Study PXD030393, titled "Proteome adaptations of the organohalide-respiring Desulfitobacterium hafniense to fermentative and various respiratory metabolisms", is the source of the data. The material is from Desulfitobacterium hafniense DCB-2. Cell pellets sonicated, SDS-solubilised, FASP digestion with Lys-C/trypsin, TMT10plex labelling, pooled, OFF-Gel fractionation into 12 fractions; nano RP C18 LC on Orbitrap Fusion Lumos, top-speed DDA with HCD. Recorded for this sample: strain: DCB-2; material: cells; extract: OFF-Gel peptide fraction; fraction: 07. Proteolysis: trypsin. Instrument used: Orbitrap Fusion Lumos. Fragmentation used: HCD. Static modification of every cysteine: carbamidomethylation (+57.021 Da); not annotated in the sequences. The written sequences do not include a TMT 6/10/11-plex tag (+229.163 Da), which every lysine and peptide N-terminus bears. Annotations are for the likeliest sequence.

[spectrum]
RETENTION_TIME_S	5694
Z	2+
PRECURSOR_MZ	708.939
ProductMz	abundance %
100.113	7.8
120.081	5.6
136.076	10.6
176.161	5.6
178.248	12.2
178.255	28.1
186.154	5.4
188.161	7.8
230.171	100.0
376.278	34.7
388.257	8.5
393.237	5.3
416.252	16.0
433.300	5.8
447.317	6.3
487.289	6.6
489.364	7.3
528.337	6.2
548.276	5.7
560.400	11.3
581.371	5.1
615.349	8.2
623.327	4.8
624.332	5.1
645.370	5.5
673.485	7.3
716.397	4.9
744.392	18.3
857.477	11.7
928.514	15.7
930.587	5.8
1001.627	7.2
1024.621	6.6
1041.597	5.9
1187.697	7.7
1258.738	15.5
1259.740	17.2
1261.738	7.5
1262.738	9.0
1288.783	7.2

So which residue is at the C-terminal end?
Lysine, K.

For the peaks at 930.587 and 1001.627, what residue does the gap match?
Measured gap 71.040 versus residue mass 71.037: a match to alanine (A).

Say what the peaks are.
- intact tag, 230.171
- y1, 376.278
- a1, 388.257
- b1, 416.252
- b2, 487.289
- y2, 489.364
- y3, 560.400
- b3, 615.349
- y4, 673.485
- a4, 716.397
- b4, 744.392
- b5, 857.477
- b6, 928.514
- y6, 930.587
- y7, 1001.627
- b7, 1041.597

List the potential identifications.
1) WAQELAIK (confident, 99%)

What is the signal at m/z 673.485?
The ion at m/z 673.485 is y4, corresponding to the last 4 residues (LAIK), charge 1+.